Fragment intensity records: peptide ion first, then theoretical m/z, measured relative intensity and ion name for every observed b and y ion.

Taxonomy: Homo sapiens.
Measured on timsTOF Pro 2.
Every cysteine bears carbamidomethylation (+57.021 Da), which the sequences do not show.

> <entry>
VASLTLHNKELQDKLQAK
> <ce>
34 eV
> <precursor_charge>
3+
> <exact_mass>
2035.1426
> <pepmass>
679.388
Peak m/z | int | Annotation
:--- | :--- | :---
218.1499 | 23 | y(2)
258.1448 | 64 | b(3)
346.2085 | 43 | y(3)
459.2926 | 12 | y(4)
472.2766 | 25 | b(5)
472.2822 | 47 | y(8)^2
482.7823 | 73 | b(9)^2
587.3875 | 51 | y(5)
600.8510 | 10 | y(10)^2
603.8457 | 19 | b(11)^2
657.8724 | 23 | y(11)^2
702.4145 | 9 | y(6)
722.4196 | 11 | b(7)
725.3884 | 33 | b(13)^2
726.4019 | 9 | y(12)^2
782.9439 | 100 | y(13)^2
830.4730 | 61 | y(7)
833.4678 | 52 | y(14)^2
836.4625 | 41 | b(8)
890.0098 | 9 | y(15)^2
910.0073 | 21 | b(16)^2
933.5258 | 66 | y(16)^2
964.5574 | 24 | b(9)
969.0444 | 24 | y(17)^2
1072.5997 | 31 | y(9)
1200.6947 | 9 | y(10)
1314.7375 | 10 | y(11)
1451.7965 | 10 | y(12)
END

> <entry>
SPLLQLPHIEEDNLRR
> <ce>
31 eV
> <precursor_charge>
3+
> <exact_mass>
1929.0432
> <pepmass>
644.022
Peak m/z | int | Annotation
:--- | :--- | :---
466.2332 | 37 | y(7)^2
558.3470 | 14 | y(4)
591.3047 | 61 | y(9)^2
639.8311 | 78 | y(10)^2
696.3731 | 100 | y(11)^2
760.4024 | 87 | y(12)^2
816.9445 | 14 | y(13)^2
873.4865 | 35 | y(14)^2
END

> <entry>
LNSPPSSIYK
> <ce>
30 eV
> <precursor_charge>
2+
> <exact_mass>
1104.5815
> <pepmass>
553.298
Peak m/z | int | Annotation
:--- | :--- | :---
228.1343 | 56 | b(2)
310.1761 | 67 | y(2)
315.1663 | 59 | b(3)
510.2922 | 33 | y(4)
597.3243 | 91 | y(5)
694.3770 | 89 | y(6)
791.4298 | 100 | y(7)
878.4618 | 47 | y(8)
992.5048 | 12 | y(9)
END

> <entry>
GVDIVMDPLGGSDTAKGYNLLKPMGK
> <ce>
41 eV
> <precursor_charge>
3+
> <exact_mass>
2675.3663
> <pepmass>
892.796
Peak m/z | int | Annotation
:--- | :--- | :---
272.1241 | 54 | b(3)
385.2082 | 100 | b(4)
432.2275 | 57 | y(4)
484.2766 | 62 | b(5)
560.3225 | 53 | y(5)
615.3171 | 19 | b(6)
624.8603 | 23 | y(11)^2
730.3440 | 48 | b(7)
768.4161 | 48 | y(14)^2
868.9536 | 38 | y(17)^2
900.5335 | 8 | y(8)
974.0220 | 74 | y(19)^2
1031.5355 | 23 | y(20)^2
1097.0558 | 43 | y(21)^2
1120.6183 | 43 | y(10)
1146.5900 | 63 | y(22)^2
1248.7133 | 8 | y(11)
END

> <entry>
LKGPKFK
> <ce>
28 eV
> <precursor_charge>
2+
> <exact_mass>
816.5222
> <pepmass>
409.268
Peak m/z | int | Annotation
:--- | :--- | :---
294.1812 | 43 | y(2)
422.2762 | 64 | y(3)
519.3289 | 47 | y(4)
576.3504 | 100 | y(5)
704.4454 | 38 | y(6)
END

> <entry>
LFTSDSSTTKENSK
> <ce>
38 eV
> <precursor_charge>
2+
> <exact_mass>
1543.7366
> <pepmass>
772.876
Peak m/z | int | Annotation
:--- | :--- | :---
477.2303 | 33 | y(4)
605.3253 | 100 | y(5)
706.3730 | 49 | y(6)
807.4207 | 13 | y(7)
894.4527 | 52 | y(8)
981.4847 | 13 | y(9)
1068.5208 | 46 | b(10)
1096.5117 | 73 | y(10)
1183.5437 | 32 | y(11)
END

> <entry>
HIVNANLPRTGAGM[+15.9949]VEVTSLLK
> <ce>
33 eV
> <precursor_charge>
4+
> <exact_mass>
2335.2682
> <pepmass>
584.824
Peak m/z | int | Annotation
:--- | :--- | :---
395.2395 | 32 | y(7)^2
460.3130 | 63 | y(4)
518.2914 | 100 | y(9)^2
546.8021 | 67 | y(10)^2
561.3607 | 33 | y(5)
1035.5754 | 62 | y(9)
1043.5699 | 70 | y(20)^2
END

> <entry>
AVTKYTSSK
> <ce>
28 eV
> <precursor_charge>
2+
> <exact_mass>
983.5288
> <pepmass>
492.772
Peak m/z | int | Annotation
:--- | :--- | :---
272.1605 | 100 | b(3)
321.1768 | 49 | y(3)
422.2245 | 64 | y(4)
563.3188 | 54 | b(5)
585.2878 | 61 | y(5)
713.3828 | 36 | y(6)
751.3985 | 11 | b(7)
814.4305 | 55 | y(7)
END

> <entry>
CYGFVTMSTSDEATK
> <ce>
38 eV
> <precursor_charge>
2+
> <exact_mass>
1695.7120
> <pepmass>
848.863
Peak m/z | int | Annotation
:--- | :--- | :---
319.1976 | 34 | y(3)
324.1013 | 30 | b(2)
381.1227 | 100 | b(3)
448.2402 | 24 | y(4)
528.1912 | 60 | b(4)
563.2672 | 23 | y(5)
627.2595 | 36 | b(5)
650.2991 | 42 | y(6)
728.3073 | 30 | b(6)
751.3469 | 8 | y(7)
838.3788 | 6 | y(8)
859.3477 | 11 | b(7)
946.3798 | 7 | b(8)
969.4194 | 7 | y(9)
1070.4670 | 48 | y(10)
1169.5354 | 57 | y(11)
1316.6039 | 19 | y(12)
1373.6254 | 24 | y(13)
1536.6886 | 14 | y(14)
END

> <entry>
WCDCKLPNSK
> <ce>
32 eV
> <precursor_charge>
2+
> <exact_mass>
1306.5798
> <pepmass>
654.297
Peak m/z | int | Annotation
:--- | :--- | :---
347.1172 | 100 | b(2)
348.1877 | 14 | y(3)
445.2405 | 39 | y(4)
462.1442 | 15 | b(3)
1121.5078 | 14 | y(9)
END

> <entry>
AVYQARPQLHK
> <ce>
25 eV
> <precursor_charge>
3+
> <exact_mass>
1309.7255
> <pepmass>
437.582
Peak m/z | int | Annotation
:--- | :--- | :---
284.1717 | 54 | y(2)
393.7165 | 34 | b(7)^2
397.2558 | 14 | y(3)
425.2563 | 31 | y(7)^2
457.7458 | 22 | b(8)^2
489.2856 | 31 | y(8)^2
570.8173 | 100 | y(9)^2
620.3515 | 27 | y(10)^2
622.3671 | 20 | y(5)
689.3729 | 25 | b(6)
849.5054 | 27 | y(7)
END

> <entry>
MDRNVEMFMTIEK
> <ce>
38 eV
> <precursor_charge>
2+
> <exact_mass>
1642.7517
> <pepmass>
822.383
Peak m/z | int | Annotation
:--- | :--- | :---
276.1554 | 100 | y(2)
490.2871 | 100 | y(4)
621.3276 | 79 | y(5)
745.3298 | 92 | b(6)
768.3961 | 19 | y(6)
876.3702 | 21 | b(7)
1023.4387 | 53 | b(8)
1154.4791 | 60 | b(9)
1241.5905 | 23 | y(10)
1255.5269 | 74 | b(10)
1368.6108 | 19 | b(11)
1497.6534 | 25 | b(12)
END

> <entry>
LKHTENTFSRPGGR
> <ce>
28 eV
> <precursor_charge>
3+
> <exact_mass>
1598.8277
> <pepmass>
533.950
Peak m/z | int | Annotation
:--- | :--- | :---
386.2146 | 14 | y(4)
388.7117 | 15 | y(7)^2
496.2570 | 19 | y(9)^2
560.7783 | 38 | y(10)^2
609.3355 | 3 | b(5)
611.3022 | 100 | y(11)^2
629.3478 | 6 | y(6)
679.8316 | 35 | y(12)^2
723.3784 | 8 | b(6)
743.8791 | 12 | y(13)^2
824.4261 | 12 | b(7)
971.4945 | 18 | b(8)
END

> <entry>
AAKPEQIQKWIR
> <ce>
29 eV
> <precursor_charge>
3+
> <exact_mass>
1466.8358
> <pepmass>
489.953
Peak m/z | int | Annotation
:--- | :--- | :---
271.1765 | 28 | b(3)
288.2030 | 57 | y(2)
422.2636 | 83 | y(6)^2
474.2823 | 43 | y(3)
486.2929 | 52 | y(7)^2
497.2718 | 16 | b(5)
550.8142 | 100 | y(8)^2
590.8273 | 52 | b(10)^2
599.3406 | 57 | y(9)^2
602.3773 | 90 | y(4)
625.3304 | 98 | b(6)
663.3881 | 87 | y(10)^2
730.4359 | 55 | y(5)
843.5200 | 55 | y(6)
866.4730 | 12 | b(8)
971.5785 | 51 | y(7)
1100.6211 | 40 | y(8)
1180.6473 | 46 | b(10)
1197.6738 | 29 | y(9)
END